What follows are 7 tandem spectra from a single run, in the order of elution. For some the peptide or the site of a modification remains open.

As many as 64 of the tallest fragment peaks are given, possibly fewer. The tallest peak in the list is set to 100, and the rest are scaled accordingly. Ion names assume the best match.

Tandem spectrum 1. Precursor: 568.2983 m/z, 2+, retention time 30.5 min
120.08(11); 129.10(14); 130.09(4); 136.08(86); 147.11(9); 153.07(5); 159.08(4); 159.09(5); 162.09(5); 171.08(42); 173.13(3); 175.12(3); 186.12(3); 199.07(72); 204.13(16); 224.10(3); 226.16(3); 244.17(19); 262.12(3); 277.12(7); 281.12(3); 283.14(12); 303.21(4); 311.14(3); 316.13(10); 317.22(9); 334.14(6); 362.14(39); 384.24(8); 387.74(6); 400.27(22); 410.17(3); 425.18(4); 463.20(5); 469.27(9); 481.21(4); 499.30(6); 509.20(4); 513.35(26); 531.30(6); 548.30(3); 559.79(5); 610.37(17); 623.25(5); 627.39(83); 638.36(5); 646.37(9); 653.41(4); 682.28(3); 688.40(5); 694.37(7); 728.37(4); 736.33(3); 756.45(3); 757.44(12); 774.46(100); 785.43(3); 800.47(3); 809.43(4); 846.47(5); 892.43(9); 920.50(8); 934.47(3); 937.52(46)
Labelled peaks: 147.11 (y1), 244.17 (y2), 400.27 (y3), 513.35 (y4), 627.39 (y5), 774.46 (y6), 387.74 (y6^2+), 937.52 (y7), 469.27 (y7^2+), 199.07 (b2), 362.14 (b3), 509.20 (b4), 623.25 (b5), 736.33 (b6), 892.43 (b7), 129.10 (y1-18), 130.09 (y1-17), 226.16 (y2-18), 610.37 (y5-17), 757.44 (y6-17), 920.50 (y7-17), 171.08 (a2), 334.14 (a3), 481.21 (a4), 559.79 (precursor-17^2+), 262.12 (internal FN), 283.14 (internal YF-28), 311.14 (internal YF), 384.24 (internal NIR), 425.18 (internal YFN), 531.30 (internal FNIR), 120.08 (imm F), 136.08 (imm Y)
Plausible peptides:
1) (+26)-GDYFNIRPK (0.90)
Protein match: Hypothetical lipoprotein (Fjoh_1874, A5FIR7); Organism: Flavobacterium johnsoniae; Precursor neutral mass: 1134.582 Da

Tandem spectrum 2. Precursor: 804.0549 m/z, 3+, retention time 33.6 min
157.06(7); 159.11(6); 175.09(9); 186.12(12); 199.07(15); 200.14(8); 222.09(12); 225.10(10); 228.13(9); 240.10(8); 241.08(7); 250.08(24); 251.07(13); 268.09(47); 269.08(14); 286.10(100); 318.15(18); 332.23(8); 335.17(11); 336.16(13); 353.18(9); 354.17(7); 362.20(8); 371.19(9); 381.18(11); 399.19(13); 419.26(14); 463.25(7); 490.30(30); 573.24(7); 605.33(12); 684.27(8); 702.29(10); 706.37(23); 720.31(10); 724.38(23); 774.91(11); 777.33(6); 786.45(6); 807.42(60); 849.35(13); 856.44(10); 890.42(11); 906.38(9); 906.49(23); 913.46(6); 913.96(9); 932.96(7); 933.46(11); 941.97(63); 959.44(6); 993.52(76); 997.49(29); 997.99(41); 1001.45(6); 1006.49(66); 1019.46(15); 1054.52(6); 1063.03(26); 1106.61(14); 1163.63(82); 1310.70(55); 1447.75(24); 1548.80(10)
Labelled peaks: 332.23 (y3), 419.26 (y4), 490.30 (y5), 605.33 (y6), 706.37 (y7), 807.42 (y8), 906.49 (y9), 993.52 (y10), 1106.61 (y11), 1163.63 (y12), 1310.70 (y13), 1447.75 (y14), 724.38 (y14^2+), 1548.80 (y15), 774.91 (y15^2+), 856.44 (y16^2+), 913.46 (y17^2+), 941.97 (y18^2+), 1006.49 (y19^2+), 1063.03 (y20^2+), 286.10 (b2), 399.19 (b3), 932.96 (y18-18^2+), 933.46 (y18-17^2+), 997.49 (y19-18^2+), 997.99 (y19-17^2+), 1054.52 (y20-17^2+), 268.09 (b2-18), 269.08 (b2-17), 381.18 (b3-18), 371.19 (a3), 186.12 (internal GK), 200.14 (internal NI-28), 228.13 (internal NI), 913.96 (y17^2+ M+1)
Plausible peptides:
1) (ac)-ENIEGNYTHFGISVTTDASGKK (0.80)
Precursor neutral mass: 2409.143 Da

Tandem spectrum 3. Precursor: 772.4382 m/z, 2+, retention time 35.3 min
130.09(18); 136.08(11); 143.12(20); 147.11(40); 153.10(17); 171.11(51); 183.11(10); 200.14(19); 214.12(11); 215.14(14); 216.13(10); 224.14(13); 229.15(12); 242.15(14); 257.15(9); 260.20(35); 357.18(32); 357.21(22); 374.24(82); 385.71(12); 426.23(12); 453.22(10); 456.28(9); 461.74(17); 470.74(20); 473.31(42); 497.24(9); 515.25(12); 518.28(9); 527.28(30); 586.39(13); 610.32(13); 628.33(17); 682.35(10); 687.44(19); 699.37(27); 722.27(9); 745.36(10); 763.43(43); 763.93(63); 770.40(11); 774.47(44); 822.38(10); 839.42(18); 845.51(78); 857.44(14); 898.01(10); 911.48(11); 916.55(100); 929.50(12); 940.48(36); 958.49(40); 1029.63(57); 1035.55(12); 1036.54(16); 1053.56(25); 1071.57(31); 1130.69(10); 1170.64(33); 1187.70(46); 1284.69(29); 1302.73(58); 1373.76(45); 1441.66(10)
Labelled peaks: 147.11 (y1), 260.20 (y2), 374.24 (y3), 473.31 (y4), 586.39 (y5), 687.44 (y6), 774.47 (y7), 845.51 (y8), 916.55 (y9), 1029.63 (y10), 1187.70 (y12), 1302.73 (y13), 1373.76 (y14), 171.11 (b1), 242.15 (b2), 357.18 (b3), 515.25 (b5), 628.33 (b6), 699.37 (b7), 770.40 (b8), 385.71 (b8^2+), 857.44 (b9), 958.49 (b10), 1071.57 (b11), 1170.64 (b12), 1284.69 (b13), 130.09 (y1-17), 357.21 (y3-17), 456.28 (y4-17), 224.14 (b2-18), 497.24 (b5-18), 610.32 (b6-18), 682.35 (b7-17), 839.42 (b9-18), 940.48 (b10-18), 470.74 (b10-18^2+), 1053.56 (b11-18), 527.28 (b11-18^2+), 143.12 (a1), 763.43 (precursor-18^2+), 763.93 (precursor-17^2+), 214.12 (internal VN), 215.14 (internal TL)
Plausible peptides:
1) (ac)-KADGTLAASTLVNIK (0.90)
Protein match: Uncharacterized protein (Fjoh_3420, A5FEC9); Organism: Flavobacterium johnsoniae; Precursor neutral mass: 1542.862 Da

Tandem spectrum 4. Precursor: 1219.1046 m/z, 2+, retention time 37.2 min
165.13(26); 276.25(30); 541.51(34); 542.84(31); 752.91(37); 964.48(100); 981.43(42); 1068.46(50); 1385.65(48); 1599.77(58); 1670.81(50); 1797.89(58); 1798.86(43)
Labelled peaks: 964.48 (y9), 1385.65 (y12), 1599.77 (y14), 1670.81 (y15), 1798.86 (y17)
Plausible peptides:
1) VPNNTLGAATIEYQ(deam)PGNSIGTYR (0.55)
Precursor neutral mass: 2436.195 Da

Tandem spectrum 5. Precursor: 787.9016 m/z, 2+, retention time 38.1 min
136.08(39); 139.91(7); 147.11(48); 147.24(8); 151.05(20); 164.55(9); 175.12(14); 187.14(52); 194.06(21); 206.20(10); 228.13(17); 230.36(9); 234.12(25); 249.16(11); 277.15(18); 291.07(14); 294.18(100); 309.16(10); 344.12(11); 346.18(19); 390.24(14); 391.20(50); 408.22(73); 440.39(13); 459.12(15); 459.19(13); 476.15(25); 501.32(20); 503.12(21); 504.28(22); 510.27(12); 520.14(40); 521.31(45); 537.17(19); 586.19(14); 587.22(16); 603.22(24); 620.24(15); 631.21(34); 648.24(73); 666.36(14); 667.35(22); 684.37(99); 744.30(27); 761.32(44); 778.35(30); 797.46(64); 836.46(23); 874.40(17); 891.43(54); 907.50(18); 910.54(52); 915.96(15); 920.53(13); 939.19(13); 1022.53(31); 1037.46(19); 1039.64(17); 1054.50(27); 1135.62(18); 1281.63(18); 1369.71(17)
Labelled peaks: 147.11 (y1), 294.18 (y2), 408.22 (y3), 521.31 (y4), 684.37 (y5), 797.46 (y6), 910.54 (y7), 537.17 (b5), 778.35 (b7), 891.43 (b8), 1054.50 (b9), 1281.63 (b11), 277.15 (y2-17), 391.20 (y3-17), 504.28 (y4-17), 667.35 (y5-17), 520.14 (b5-17), 648.24 (b6-17), 761.32 (b7-17), 874.40 (b8-17), 1037.46 (b9-17), 228.13 (internal LN), 390.24 (internal LIY), 136.08 (imm Y)
Plausible peptides:
1) NGNNDKLIYLNFK, carrying a sodium ion in place of a proton (+21.982 Da) at an undetermined site (0.90)
Protein match: Regulator of chromosome condensation, RCC1 (Fjoh_1189, A5FKP6); Organism: Flavobacterium johnsoniae; Precursor neutral mass: 1573.789 Da

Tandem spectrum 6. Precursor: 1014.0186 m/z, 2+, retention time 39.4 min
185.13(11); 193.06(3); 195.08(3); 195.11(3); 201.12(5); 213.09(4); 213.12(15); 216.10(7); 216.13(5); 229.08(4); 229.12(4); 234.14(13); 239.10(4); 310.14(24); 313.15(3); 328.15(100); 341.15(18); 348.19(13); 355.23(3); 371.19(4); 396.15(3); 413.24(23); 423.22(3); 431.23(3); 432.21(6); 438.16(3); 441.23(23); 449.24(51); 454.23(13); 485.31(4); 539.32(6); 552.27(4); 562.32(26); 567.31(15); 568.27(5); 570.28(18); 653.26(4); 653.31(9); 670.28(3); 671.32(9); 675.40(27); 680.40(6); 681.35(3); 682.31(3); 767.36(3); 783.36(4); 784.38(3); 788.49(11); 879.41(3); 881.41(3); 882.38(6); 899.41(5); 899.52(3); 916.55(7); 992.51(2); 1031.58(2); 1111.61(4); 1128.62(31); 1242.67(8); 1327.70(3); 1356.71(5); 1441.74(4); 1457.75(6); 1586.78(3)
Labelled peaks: 234.14 (y2), 348.19 (y3), 449.24 (y4), 562.32 (y5), 675.40 (y6), 788.49 (y7), 916.55 (y8), 1031.58 (y9), 1128.62 (y10), 1242.67 (y11), 1356.71 (y12), 1457.75 (y13), 213.12 (b2), 328.15 (b3), 441.23 (b4), 570.28 (b5), 671.32 (b6), 899.41 (b8), 216.13 (y2-18), 431.23 (y4-18), 432.21 (y4-17), 899.52 (y8-17), 1111.61 (y10-17), 195.11 (b2-18), 310.14 (b3-18), 423.22 (b4-18), 552.27 (b5-18), 653.31 (b6-18), 767.36 (b7-18), 881.41 (b8-18), 882.38 (b8-17), 185.13 (a2), 413.24 (a4), 201.12 (internal DL-28), 213.09 (internal PD), 216.10 (internal TN), 229.12 (internal DL), 341.15 (internal PDQ), 355.23 (internal QIL), 454.23 (internal PDQI), 567.31 (internal PDQIL), 680.40 (internal PDQILI)
Plausible peptides:
1) (+26)-VSDLETNNPDQILITNSK (0.80)
Precursor neutral mass: 2026.023 Da

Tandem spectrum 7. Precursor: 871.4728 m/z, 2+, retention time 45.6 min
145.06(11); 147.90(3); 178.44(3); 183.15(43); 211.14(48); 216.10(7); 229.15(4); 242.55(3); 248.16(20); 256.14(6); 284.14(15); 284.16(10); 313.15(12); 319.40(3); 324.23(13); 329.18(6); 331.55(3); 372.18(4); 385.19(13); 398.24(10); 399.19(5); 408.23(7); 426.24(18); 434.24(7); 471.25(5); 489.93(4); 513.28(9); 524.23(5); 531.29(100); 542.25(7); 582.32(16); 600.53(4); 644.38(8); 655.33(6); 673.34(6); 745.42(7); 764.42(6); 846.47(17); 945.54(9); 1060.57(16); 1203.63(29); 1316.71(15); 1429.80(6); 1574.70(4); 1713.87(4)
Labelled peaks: 248.16 (y2), 434.24 (y3), 531.29 (y4), 644.38 (y5), 745.42 (y6), 846.47 (y7), 945.54 (y8), 1060.57 (y9), 1203.63 (y10), 1316.71 (y11), 1429.80 (y12), 145.06 (b2), 216.10 (b3), 313.15 (b4), 426.24 (b5), 513.28 (y4-18), 408.23 (b5-18), 398.24 (a5), 183.15 (internal PL-28), 211.14 (internal PL), 256.14 (internal PW-28), 284.14 (internal PW), 324.23 (internal PLI), 372.18 (internal IE(me)D), 385.19 (internal PWT), 471.25 (internal IE(me)DV), 582.32 (internal PLIE(me)D)
Plausible peptides:
1) SGAPLIE(me)DVTTLPWTK (0.90)
Protein match: Hypothetical lipoprotein (Fjoh_0561, A5FMH4); Organism: Flavobacterium johnsoniae; Precursor neutral mass: 1740.931 Da

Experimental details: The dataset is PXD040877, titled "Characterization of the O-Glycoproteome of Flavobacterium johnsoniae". The sample was taken from Flavobacterium johnsoniae UW101. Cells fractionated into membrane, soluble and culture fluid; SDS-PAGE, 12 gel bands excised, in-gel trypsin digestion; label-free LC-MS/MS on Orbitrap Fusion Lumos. Experimental condition: strain: UW101; extract: SDS-PAGE gel bands, trypsin digest. Proteins were cut into peptides with trypsin. Source instrument: Orbitrap Fusion Lumos.